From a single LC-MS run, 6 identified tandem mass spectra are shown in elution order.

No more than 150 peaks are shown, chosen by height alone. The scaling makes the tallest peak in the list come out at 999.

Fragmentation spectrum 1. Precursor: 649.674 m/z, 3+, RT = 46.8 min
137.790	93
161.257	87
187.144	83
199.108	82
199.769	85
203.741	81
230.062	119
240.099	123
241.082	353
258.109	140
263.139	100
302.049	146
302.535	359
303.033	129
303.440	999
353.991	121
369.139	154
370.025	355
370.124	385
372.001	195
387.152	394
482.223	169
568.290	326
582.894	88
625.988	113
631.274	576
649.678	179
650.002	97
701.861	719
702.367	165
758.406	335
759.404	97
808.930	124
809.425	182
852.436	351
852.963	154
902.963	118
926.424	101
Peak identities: y12(2+) at 701.861, y13(2+) at 758.406, y14(2+) at 808.930, y15(2+) at 852.436, y16(2+) at 902.963, y17(3+) at 625.988, y12(2+) 13C at 702.367, y14(2+) 13C at 809.425
First choice: AATSTITKETPRAGSWNR
Conf.: 90%
Other contenders: nothing close
Chemical formula: C82H135N27O28 | Calculated monoisotopic mass: 1945.9970 Da | Taxon: Drosophila virilis | Measured neutral mass: 1946.000 Da | Residues whose order the peaks leave open: T7-R18

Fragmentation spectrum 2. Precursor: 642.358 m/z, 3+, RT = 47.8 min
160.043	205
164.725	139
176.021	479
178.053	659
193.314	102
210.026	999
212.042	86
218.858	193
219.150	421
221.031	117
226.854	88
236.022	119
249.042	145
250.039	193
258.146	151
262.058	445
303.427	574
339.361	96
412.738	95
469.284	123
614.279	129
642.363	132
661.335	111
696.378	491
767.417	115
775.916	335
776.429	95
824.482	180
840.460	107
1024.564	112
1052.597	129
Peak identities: y7 at 696.378, y8 at 824.482, y8(2+) at 412.738, y9(2+) at 469.284, y10 at 1052.597, y15(2+) at 775.916, b6 at 661.335, b15(2+) at 776.429, y2-NH3 at 258.146, b15-H2O(2+) at 767.417, a2 at 219.150, p(3+) at 642.363
First choice: VFKNGDIVDIKGHGAVQK
Conf.: 90%
Other contenders: nothing close
Chemical formula: C86H141N25O25 | Calculated monoisotopic mass: 1924.0530 Da | Taxon: Drosophila virilis | Measured neutral mass: 1924.052 Da | Residues whose order the peaks leave open: V1-K3, N4-D6, I7-V8, G12-A15, V16-K18

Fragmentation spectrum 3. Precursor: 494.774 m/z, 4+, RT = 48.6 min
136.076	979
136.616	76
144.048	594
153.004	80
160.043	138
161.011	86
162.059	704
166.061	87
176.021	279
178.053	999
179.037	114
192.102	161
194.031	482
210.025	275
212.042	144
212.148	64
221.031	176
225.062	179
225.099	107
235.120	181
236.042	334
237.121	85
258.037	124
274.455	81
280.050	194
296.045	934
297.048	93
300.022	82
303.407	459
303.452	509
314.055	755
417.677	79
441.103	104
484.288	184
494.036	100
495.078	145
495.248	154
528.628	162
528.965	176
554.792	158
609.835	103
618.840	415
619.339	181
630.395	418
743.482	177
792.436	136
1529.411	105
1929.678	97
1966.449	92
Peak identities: y5 at 630.395, y6 at 743.482, y8(2+) at 484.288, y11(2+) at 618.840, y14(2+) at 792.436, y14(3+) at 528.628, y11-H2O(2+) at 609.835, a2 at 237.121, imm Y at 136.076, y14(3+) 13C at 528.965, y11(2+) 13C at 619.339
First choice: YTKPHIGPDSHLDLVRK
Conf.: 90%
Other contenders: nothing close
Chemical formula: C89H142N26O25 | Calculated monoisotopic mass: 1975.0639 Da | Taxon: Drosophila virilis | Measured neutral mass: 1975.067 Da | Residues whose order the peaks leave open: Y1-K3, P4-I6, G7-D9, S10-H11, D13-K17

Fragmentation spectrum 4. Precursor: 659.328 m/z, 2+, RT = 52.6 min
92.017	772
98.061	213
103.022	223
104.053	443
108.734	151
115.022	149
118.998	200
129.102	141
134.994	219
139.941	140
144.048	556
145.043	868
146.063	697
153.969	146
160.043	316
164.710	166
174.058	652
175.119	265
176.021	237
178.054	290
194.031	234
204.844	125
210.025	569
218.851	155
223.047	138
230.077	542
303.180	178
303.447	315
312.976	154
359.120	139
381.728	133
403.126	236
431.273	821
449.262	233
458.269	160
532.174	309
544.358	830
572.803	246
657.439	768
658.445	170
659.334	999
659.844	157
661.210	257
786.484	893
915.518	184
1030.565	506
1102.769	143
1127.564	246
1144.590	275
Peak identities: y1 at 175.119, y2 at 303.180, y3 at 431.273, y4 at 544.358, y5 at 657.439, y6 at 786.484, y7 at 915.518, y7(2+) at 458.269, y8 at 1030.565, y9 at 1144.590, y9(2+) at 572.803, b1 at 174.058, b3 at 403.126, b4 at 532.174, b5 at 661.210, y7-H2O(2+) at 449.262, y9-NH3 at 1127.564, a1 at 146.063, internal-ND at 230.077, internal-NDE at 359.120, imm M at 104.053, y5 13C at 658.445
First choice: [Acetyl]-MNDEEIIKQR
Conf.: 99%
Other contenders: nothing close
Chemical formula: C54H92N16O20S | Calculated monoisotopic mass: 1316.6395 Da | Taxon: Drosophila virilis | Measured neutral mass: 1316.641 Da | Residues whose order the peaks leave open: none

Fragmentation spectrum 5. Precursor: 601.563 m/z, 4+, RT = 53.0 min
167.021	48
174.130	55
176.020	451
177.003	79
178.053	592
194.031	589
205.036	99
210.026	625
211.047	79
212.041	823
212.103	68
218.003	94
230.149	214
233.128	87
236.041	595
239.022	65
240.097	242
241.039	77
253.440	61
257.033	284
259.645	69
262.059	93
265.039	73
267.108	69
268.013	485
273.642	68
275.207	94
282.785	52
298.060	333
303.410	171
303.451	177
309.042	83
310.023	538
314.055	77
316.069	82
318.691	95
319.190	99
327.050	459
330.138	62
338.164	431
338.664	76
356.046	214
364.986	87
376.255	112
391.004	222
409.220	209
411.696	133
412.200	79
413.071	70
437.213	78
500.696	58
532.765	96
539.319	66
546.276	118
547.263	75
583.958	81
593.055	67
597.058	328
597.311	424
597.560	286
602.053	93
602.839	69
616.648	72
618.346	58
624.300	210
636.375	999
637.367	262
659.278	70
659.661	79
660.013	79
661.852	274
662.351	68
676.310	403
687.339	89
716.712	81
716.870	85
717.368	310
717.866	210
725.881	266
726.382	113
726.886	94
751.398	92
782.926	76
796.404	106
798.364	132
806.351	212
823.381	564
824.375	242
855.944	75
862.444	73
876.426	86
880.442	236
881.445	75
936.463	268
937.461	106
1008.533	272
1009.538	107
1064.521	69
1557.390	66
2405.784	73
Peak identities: y2 at 275.207, y3 at 376.255, y4 at 539.319, y5 at 636.375, y5(2+) at 318.691, y6 at 751.398, y7 at 880.442, y8 at 1008.533, y11(2+) at 661.852, y12(2+) at 725.881, y12-H2O(2+) at 716.870, y12-NH3(2+) at 717.368, b2-NH3 at 240.097, b4-H2O at 409.220, b5-H2O at 546.276, b5-NH3 at 547.263, b5-H2O(2+) at 273.642, b6-NH3 at 676.310, b6-H2O(2+) at 338.164, b7-NH3 at 823.381, b7-H2O(2+) at 411.696, b8-NH3 at 936.463, b9-NH3 at 1064.521, b9-NH3(2+) at 532.765, p-H2O(4+) at 597.058, p-NH3(4+) at 597.311, internal-GLHE at 437.213, b6-H2O(2+) 13C at 338.664, b7-H2O(2+) 13C at 412.200, p-NH3(4+) 13C at 597.560, y11(2+) 13C at 662.351, y12-NH3(2+) 13C at 717.866, y12(2+) 13C at 726.382, y12(2+) 13C2 at 726.886, y7 13C at 881.445, b8-NH3 13C at 937.461, y8 13C at 1009.538
First choice: QQGLHEFIQSNIKEDPYTKK
Conf.: 99%
Other contenders: nothing close
Chemical formula: C107H167N29O34 | Calculated monoisotopic mass: 2402.2230 Da | Taxon: Drosophila virilis | Measured neutral mass: 2402.223 Da | Residues whose order the peaks leave open: Q1-I8, S10-I12

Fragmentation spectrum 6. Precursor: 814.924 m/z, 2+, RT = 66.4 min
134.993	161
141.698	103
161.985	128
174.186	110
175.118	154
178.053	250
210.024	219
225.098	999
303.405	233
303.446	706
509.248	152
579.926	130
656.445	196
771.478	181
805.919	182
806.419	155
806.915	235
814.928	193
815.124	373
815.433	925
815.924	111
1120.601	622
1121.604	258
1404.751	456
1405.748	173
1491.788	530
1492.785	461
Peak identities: y1 at 175.118, y6 at 656.445, y7 at 771.478, y10 at 1120.601, y13 at 1404.751, y14 at 1491.788, b2 at 225.098, b5 at 509.248, p-H2O(2+) at 805.919, p(2+) at 814.928, p-H2O(2+) 13C at 806.419, p-H2O(2+) 13C2 at 806.915, y10 13C at 1121.604, y13 13C at 1405.748, y14 13C at 1492.785
First choice: HSGNISFDDILAIAR
Conf.: 90%
Other contenders: nothing close
Chemical formula: C71H113N21O23 | Calculated monoisotopic mass: 1627.8318 Da | Taxon: Drosophila virilis | Measured neutral mass: 1627.833 Da | Residues whose order the peaks leave open: G3-I5, S6-D8, I10-A14

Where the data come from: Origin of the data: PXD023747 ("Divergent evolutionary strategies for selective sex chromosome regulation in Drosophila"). Species of origin: Drosophila virilis. The study asks how the dosage compensation complex selects X-chromosome binding sites in Drosophila virilis compared with D. melanogaster. FLAG-tagged virilis MSL2 was affinity-purified and its interacting proteins identified by label-free mass spectrometry against FLAG-only control pull-downs, with 4 biological replicates each. Sample conditions: treatment: FLAG-only control pull-down; extract: anti-FLAG affinity purification, on-bead tryptic digest. Cleavage enzyme: trypsin. The mass spectrometer used was Q Exactive HF, with HCD as the fragmentation method.